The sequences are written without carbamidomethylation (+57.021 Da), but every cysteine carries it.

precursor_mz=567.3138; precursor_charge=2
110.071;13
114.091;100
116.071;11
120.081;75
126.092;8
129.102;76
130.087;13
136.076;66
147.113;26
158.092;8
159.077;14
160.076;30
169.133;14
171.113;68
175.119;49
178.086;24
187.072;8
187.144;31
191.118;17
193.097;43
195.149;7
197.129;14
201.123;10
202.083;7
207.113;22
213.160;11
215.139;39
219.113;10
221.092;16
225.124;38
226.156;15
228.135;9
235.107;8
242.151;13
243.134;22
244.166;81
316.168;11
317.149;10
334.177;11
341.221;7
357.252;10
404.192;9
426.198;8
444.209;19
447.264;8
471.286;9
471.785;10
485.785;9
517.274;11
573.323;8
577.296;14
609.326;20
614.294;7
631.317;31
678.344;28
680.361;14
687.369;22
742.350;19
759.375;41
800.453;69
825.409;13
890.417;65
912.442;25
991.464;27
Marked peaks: 147.113 is y1, 244.166 is y2, 357.252 is y3, 573.323 is y5, 687.369 is y6, 800.453 is y7, 334.177 is b2, 447.264 is b3, 129.102 is y1-H2O, 130.087 is y1-NH3, 226.156 is y2-H2O, 316.168 is b2-H2O, 317.149 is b2-NH3, 759.375 is b6-H2O, 178.086 is a1, 444.209 is internal LNSE, 136.076 is imm(Y)
Shortlist: {"(ac)-YKLNSELPK": 0.85, "YK(ac)LNSELPK": 0.05}
Molecular formula: C52H84N12O16
Error: +0.2 ppm
Bond coverage: 6 of 8
Organism: Homo sapiens
Observed mass: 1132.613 Da

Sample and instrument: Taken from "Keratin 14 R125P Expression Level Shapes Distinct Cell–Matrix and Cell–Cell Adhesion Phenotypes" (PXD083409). Taxon: Homo sapiens. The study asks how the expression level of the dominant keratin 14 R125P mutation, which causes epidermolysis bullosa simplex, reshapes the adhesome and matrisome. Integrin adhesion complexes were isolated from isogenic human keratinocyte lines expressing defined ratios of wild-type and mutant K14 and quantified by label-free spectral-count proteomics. Experimental condition: material: integrin adhesion complexes from keratinocytes; time: 72 h culture; extract: DTBP-crosslinked integrin adhesion complex isolation, in-gel trypsin digestion. Protease: trypsin. The experiment used Q Exactive HF as its mass spectrometer.